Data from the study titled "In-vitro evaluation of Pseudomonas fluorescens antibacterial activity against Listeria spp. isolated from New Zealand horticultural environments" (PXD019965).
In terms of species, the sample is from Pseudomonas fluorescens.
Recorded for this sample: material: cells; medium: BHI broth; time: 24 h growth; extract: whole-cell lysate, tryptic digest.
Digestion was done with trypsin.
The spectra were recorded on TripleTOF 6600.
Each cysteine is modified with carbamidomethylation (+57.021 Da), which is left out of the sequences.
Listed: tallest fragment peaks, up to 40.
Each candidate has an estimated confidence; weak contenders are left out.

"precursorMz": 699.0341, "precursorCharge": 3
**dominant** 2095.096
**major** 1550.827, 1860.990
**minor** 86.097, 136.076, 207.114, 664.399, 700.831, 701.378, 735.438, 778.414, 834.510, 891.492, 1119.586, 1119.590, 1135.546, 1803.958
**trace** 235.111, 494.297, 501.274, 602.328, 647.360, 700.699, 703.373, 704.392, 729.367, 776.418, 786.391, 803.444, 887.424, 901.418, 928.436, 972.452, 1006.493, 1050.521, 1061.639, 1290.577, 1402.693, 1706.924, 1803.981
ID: AYGPGVMDDKGGIVAGIYALK
Confidence: fairly high
Alternative assignments: nothing close
Modified residues: none
Theoretical neutral mass: 2094.0820 Da
Error: -0.7 ppm
Intensity explained: 69%
Bond coverage: 9 of 20
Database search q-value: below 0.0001
Precursor neutral mass: 2094.080 Da
Order not fixed by the main ion series: A1-Y2, G5-V6, M7-K10, G11-I13, G16-I17, Y18-K21
Fragment assignments: 2095.096 is precursor, 1860.990 is y19, 1550.827 is y15, 701.378 is y14-H2O 2+, 664.399 is y6, 735.438 is y7, 834.510 is y8, 1803.958 is y18, 207.114 is a2, 136.076 is imm. Y, 86.097 is imm. L/I, 1706.924 is y17, 1061.639 is y11, 494.297 is y4, 235.111 is b2